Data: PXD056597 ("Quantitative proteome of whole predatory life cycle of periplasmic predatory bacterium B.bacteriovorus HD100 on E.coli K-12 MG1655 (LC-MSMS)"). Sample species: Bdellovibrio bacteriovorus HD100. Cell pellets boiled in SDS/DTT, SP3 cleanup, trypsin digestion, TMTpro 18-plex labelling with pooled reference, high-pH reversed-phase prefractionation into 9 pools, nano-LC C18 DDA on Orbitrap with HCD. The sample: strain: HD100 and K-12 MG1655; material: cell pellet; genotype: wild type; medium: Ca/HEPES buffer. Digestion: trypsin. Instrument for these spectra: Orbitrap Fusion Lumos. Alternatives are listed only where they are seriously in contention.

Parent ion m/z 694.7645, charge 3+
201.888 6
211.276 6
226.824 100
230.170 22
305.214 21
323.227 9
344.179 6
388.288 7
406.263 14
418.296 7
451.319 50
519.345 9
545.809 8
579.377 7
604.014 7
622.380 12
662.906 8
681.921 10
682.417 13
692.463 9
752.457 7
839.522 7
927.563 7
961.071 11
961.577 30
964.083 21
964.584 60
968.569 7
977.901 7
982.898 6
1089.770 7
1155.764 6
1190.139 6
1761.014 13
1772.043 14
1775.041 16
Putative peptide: [TMTpro]-TIYK[TMTpro]EFLQK[TMTpro] - high
Formula: C80[13C]21H163N15[15N]6O24 | Calculated monoisotopic mass: 2081.2706 Da | Precursor mass error: +0.5 ppm | Share of listed intensity explained: 28% | Cleavages seen: 8 of 8 | Source protein: Uncharacterized protein (Bd1726, Q6MMB0) | Protein positions: 82-90 | Organism: Bdellovibrio bacteriovorus
Annotated peaks:
- cleaved tag, 305.214
- b1+, 406.263
- y1+, 451.319
- b2+, 519.345
- y2+, 579.377
- b5++, 622.380
- b3+, 682.417
- y3+, 692.463
- b7++, 752.457
- y4+, 839.522
- y5+, 968.569